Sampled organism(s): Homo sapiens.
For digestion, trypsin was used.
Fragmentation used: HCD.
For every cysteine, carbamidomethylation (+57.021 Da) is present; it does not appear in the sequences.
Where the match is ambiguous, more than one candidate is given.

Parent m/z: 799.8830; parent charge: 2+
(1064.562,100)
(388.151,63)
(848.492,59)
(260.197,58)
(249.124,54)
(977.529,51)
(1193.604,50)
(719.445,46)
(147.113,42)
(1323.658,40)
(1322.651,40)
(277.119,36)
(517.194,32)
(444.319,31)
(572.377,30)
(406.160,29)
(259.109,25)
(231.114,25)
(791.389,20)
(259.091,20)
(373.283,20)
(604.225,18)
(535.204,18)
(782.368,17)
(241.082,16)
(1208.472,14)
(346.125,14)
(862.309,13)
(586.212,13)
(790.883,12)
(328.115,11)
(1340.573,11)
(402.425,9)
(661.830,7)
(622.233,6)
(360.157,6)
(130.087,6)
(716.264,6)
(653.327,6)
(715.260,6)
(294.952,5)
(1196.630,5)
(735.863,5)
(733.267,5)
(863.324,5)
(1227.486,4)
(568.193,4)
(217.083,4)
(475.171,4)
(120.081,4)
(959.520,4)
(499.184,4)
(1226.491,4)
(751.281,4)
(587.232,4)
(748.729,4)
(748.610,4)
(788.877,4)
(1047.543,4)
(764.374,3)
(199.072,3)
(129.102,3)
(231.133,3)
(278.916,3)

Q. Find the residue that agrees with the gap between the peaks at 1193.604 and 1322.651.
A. The gap amounts to 129.047; the matching residue is glutamate (E) at residue mass 129.043.

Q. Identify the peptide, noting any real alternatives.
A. Q[+0.9840]FEESEEFQALLK, probability 0.99

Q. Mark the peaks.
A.
ion	m/z
y1	147.113
y2	260.197
y3	373.283
y4	444.319
y5	572.377
y6	719.445
y7	848.492
y8	977.529
y9	1064.562
y10	1193.604
y11	1322.651
y11++	661.830
b2	277.119
b3	406.160
b4	535.204
b5	622.233
b6	751.281
b10	1226.491
y1-H2O	129.102
y1-NH3	130.087
y8-H2O	959.520
y9-NH3	1047.543
b2-H2O	259.109
b3-H2O	388.151
b4-H2O	517.194
b5-H2O	604.225
b6-H2O	733.267
b7-H2O	862.309
b10-H2O	1208.472
a2	249.124
prec-H2O++	790.883
int ES-H2O	199.072
int ES	217.083
int EE-H2O	241.082
int EE	259.091
int EES-H2O	328.115
int EES	346.125
int EESE	475.171
imm(F)	120.081
prec-H2O++ iso1	791.389
b10 iso1	1227.486
y11 iso1	1323.658

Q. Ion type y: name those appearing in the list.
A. y1, y2, y3, y4, y5, y6, y7, y8, y9, y10 and y11.

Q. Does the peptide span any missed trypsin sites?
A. None.

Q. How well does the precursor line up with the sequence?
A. A theoretical m/z of 799.8829 puts the error at +0.2 ppm.

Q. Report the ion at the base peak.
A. The peak at m/z 1064.562 belongs to y9, i.e. the last 9 residues (SEEFQALLK), charge 1+.